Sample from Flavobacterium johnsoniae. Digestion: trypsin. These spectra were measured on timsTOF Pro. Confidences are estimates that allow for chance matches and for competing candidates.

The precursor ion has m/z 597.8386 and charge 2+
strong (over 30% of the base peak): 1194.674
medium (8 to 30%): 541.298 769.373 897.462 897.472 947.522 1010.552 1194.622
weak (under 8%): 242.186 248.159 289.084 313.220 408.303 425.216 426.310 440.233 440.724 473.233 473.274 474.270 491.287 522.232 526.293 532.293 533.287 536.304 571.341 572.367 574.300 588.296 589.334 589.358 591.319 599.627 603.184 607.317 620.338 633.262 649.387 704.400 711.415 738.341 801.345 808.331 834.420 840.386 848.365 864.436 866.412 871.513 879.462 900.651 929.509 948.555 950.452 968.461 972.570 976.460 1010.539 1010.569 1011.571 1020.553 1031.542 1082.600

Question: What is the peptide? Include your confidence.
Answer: IALKYDKDTK
Confidence: 0.99

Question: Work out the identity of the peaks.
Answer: precursor = 1194.674; y_8 = 1010.552; y_6 = 769.373; y_9++ = 541.298; b_8 = 947.522; y_7 = 897.472; b_8-H2O = 929.509; precursor-NH3++ = 589.334; y_2 = 248.159; y_7-H2O++ = 440.233; y_9-H2O++ = 532.293; y_7-NH3++ = 440.724; y_4 = 491.287; b_8++ = 474.270; y_5-H2O = 588.296; y_7-H2O = 879.462; y_4-H2O = 473.274; b_4 = 426.310; b_9-NH3 = 1031.542; b_4-H2O = 408.303; b_6 = 704.400

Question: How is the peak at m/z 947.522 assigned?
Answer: The signal at m/z 947.522 corresponds to b_8, namely the first 8 residues (IALKYDKD), charge 1+.

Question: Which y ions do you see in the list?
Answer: y2, y4, y6, y7, y8 and y9.